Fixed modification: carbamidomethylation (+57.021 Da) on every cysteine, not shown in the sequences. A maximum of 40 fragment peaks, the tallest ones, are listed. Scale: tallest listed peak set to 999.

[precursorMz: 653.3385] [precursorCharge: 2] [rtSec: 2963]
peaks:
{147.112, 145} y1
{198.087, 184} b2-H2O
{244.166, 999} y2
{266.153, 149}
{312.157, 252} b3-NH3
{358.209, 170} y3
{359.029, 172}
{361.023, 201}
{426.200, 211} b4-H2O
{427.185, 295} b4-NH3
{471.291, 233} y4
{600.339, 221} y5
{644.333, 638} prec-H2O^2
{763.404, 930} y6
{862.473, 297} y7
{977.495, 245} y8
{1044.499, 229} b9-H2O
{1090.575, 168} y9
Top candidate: QSLDVYELNPK
Chance of being right: 99%
Next best: -
Chemical formula: C58H92N14O20
Intensity explained: 91%
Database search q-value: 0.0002
Protein's organism: Canis lupus

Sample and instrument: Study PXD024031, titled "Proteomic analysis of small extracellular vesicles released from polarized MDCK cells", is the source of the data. Taxon: Canis lupus familiaris. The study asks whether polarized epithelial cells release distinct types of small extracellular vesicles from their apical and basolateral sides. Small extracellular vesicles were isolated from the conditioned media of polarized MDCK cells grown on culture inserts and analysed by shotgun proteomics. Recorded for this sample: strain: MDCK; material: small extracellular vesicles (100,000 g pellet) from conditioned medium; medium: culture medium without fetal bovine serum. Peptides were generated by digestion with trypsin. Analysis was carried out on Q Exactive.